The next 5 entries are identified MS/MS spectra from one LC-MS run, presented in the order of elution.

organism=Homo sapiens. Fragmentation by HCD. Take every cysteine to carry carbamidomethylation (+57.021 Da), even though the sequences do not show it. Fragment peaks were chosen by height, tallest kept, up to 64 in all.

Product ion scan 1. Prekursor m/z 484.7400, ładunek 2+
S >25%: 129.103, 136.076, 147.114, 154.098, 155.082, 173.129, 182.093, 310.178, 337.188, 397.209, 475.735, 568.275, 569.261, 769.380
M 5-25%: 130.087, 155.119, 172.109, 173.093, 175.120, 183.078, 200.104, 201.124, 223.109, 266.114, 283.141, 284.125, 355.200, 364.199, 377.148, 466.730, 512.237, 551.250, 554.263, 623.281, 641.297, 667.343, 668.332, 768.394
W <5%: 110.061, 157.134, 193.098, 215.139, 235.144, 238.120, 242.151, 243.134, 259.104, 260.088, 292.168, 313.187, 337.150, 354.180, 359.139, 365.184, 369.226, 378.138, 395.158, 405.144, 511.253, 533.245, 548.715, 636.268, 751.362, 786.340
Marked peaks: y_5 = 569.261 | y_3 = 397.209 | y_7 = 769.380 | internal TV-CO = 173.129 | immonium Y = 136.076 | y_1 = 147.114 | b_2-H2O = 182.093 | y_1-H2O = 129.103 | internal AT-H2O = 155.082 | precursor-H2O²⁺ = 475.735 | y_2 = 310.178 | y_6 = 668.332 | b_6-H2O = 554.263 | b_3-NH3 = 284.125 | b_2-NH3 = 183.078 | y_1-NH3 = 130.087 | internal AT = 173.093 | y_5-H2O = 551.250 | a_2 = 172.109 | internal TV = 201.124 | b_3-H2O = 283.141 | b_2 = 200.104 | b_7-H2O = 641.297 | y_4 = 512.237 | internal GN[Deamidated]S = 260.088 | y_7-H2O = 751.362 | y_2-H2O = 292.168
Top hit: QATVGN[Deamidated]SYK
How sure: 99%
Formula: C41H65N11O16
Matched intensity: 64%
Protein: Lysosome-associated membrane glycoprotein 1 (LAMP1, P11279)
Species: Homo sapiens
Stretches of unproven order: Q1-A2

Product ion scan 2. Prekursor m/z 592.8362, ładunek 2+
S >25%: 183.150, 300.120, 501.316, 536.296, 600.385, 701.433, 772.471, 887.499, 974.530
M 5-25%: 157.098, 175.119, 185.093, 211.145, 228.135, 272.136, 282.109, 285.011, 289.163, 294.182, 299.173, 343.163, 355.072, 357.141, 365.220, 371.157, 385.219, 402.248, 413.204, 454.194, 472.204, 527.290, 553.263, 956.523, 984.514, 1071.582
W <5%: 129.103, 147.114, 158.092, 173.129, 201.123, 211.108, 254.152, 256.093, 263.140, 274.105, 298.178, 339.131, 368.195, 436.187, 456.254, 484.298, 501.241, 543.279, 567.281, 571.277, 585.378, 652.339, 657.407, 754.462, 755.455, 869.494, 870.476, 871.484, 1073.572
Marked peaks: y_9 = 974.530 | y_6 = 701.433 | y_7 = 772.471 | y_4 = 501.316 | y_8 = 887.499 | y_5 = 600.385 | internal PSD = 300.120 | y_10²⁺ = 536.296 | a_2 = 183.150 | y_3 = 402.248 | internal PSDA = 371.157 | y_10 = 1071.582 | internal PSD-H2O = 282.109 | y_1 = 175.119 | internal PS = 185.093 | b_2 = 211.145 | internal LN = 228.135 | y_9-H2O = 956.523 | internal PS-CO = 157.098 | y_2 = 289.163 | y_10-H2O²⁺ = 527.290 | y_2-NH3 = 272.136 | internal PSDAT = 472.204 | b_4 = 413.204 | y_3-NH3 = 385.219 | internal SDA-H2O = 256.093 | y_8-H2O = 869.494 | y_7-H2O = 754.462 | y_8-NH3 isotope = 871.484 | y_8-NH3 = 870.476 | internal PSDATV = 571.277 | y_1-NH3 = 158.092 | b_3 = 298.178 | b_6-H2O = 567.281 | internal SDA = 274.105 | internal TV-CO = 173.129 | internal TV = 201.123
Top hit: LPSDATVVLNR
How sure: 99%
Formula: C51H89N15O17
Matched intensity: 85%
Protein: Lysosome-associated membrane glycoprotein 1 (LAMP1, P11279)
Species: Homo sapiens
Stretches of unproven order: none

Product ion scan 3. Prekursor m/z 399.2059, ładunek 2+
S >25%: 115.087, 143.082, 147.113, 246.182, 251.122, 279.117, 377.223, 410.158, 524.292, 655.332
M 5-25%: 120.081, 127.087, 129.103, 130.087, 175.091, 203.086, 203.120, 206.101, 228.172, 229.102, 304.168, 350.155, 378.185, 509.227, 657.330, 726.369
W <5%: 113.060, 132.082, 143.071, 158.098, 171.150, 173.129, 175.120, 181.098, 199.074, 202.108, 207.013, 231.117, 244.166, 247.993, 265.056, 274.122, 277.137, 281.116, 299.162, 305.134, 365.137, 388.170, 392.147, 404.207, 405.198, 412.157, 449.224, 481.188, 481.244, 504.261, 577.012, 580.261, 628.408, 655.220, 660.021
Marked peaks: internal MF = 279.117 | a_2 = 115.087 | y_4 = 524.292 | y_5 = 655.332 | internal MFM = 410.158 | internal MF-CO = 251.122 | y_2 = 246.182 | y_3 = 377.223 | y_1 = 147.113 | b_2 = 143.082 | y_6 = 726.369 | internal MV-CO = 203.120 | y_1-H2O = 129.103 | y_1-NH3 = 130.087 | internal AMF = 350.155 | y_2-H2O = 228.172 | immonium F = 120.081 | internal FMV = 378.185 | internal AM-CO = 175.091 | internal AM = 203.086 | internal MFMV = 509.227 | b_3 = 274.122 | internal MV = 231.117
Top hit: AAMFMVK
How sure: 99%
Formula: C36H60N8O8S2
Matched intensity: 89%
Protein: Lysosome-associated membrane glycoprotein 1 (LAMP1, P11279)
Species: Homo sapiens
Stretches of unproven order: none

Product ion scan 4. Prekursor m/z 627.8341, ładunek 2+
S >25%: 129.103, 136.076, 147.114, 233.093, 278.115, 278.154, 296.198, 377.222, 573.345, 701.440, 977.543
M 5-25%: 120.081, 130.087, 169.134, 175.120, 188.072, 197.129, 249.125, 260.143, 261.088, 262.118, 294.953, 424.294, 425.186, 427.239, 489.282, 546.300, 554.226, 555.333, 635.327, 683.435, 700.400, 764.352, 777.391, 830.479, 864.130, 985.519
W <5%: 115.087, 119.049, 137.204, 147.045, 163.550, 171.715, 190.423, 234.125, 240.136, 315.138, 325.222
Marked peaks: immonium Y = 136.076 | y_5 = 573.345 | b_2 = 278.115 | y_1-H2O = 129.103 | y_2 = 278.154 | y_1 = 147.114 | y_8 = 977.543 | y_6 = 701.440 | internal PVV = 296.198 | y_3 = 377.222 | y_1-NH3 = 130.087 | b_2-NH3 = 261.088 | y_9²⁺ = 546.300 | internal PV = 197.129 | immonium F = 120.081 | y_7 = 830.479 | internal KPVV = 424.294 | internal PVVM = 427.239 | b_4 = 554.226 | b_3 = 425.186 | y_8²⁺ = 489.282 | internal NF = 262.118 | internal PV-CO = 169.134 | y_2-H2O = 260.143 | internal KPV = 325.222 | internal NF-CO = 234.125
Top hit: YNFEKPVVMK
How sure: 99%
Formula: C59H91N13O15S
Matched intensity: 81%
Protein: Origin recognition complex subunit 4 (ORC4, O43929)
Species: Homo sapiens
Stretches of unproven order: P6-V7

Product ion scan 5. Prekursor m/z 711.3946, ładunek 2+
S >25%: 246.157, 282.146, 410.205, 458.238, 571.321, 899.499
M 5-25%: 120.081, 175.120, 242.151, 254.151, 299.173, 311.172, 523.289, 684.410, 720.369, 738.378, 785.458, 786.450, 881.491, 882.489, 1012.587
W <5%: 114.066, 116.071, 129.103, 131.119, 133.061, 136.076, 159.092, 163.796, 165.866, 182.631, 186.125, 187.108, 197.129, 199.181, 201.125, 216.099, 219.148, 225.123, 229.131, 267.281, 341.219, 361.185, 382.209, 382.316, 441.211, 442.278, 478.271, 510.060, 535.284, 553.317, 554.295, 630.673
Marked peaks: y_2 = 246.157 | b_4 = 410.205 | y_5 = 571.321 | y_4 = 458.238 | b_3 = 282.146 | y_8 = 899.499 | b_7-H2O = 720.369 | a_3 = 254.151 | internal GIQ = 299.173 | b_5 = 523.289 | internal IQ = 242.151 | y_7 = 785.458 | y_6 = 684.410 | y_1 = 175.120 | y_8-H2O = 881.491 | y_9 = 1012.587 | b_7 = 738.378 | y_4-NH3 = 441.211 | a_4 = 382.209 | y_5-NH3 = 554.295 | y_3 = 361.185 | y_2-NH3 = 229.131 | internal NT = 216.099 | y_5-H2O = 553.317
Top hit: [Gln->pyro-Glu]-QGIQLNTILPDAR
How sure: 99%
Formula: C62H104N18O20
Matched intensity: 86%
Protein: Lysosome-associated membrane glycoprotein 1 (LAMP1, P11279)
Species: Homo sapiens
Stretches of unproven order: Q1-I3